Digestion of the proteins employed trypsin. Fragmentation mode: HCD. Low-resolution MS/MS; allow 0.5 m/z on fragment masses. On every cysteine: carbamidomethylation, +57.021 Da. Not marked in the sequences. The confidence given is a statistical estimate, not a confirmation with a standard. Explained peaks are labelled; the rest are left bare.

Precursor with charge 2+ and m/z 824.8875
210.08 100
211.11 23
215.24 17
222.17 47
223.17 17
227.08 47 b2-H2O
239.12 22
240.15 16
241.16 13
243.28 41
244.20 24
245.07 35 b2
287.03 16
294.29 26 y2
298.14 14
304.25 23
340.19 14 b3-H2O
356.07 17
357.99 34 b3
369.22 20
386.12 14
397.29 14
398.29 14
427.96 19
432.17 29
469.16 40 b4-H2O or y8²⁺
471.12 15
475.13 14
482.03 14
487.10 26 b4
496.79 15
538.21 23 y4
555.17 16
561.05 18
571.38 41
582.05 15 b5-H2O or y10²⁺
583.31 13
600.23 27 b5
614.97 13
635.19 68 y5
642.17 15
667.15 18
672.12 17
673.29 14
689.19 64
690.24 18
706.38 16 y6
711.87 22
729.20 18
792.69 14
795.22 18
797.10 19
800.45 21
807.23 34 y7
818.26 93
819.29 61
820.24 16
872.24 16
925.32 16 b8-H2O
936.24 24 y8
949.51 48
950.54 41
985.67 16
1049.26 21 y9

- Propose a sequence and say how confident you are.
  EDLELIETAPEDM(ox)K
Confidence: very high
Also possible: n/a

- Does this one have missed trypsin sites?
  No.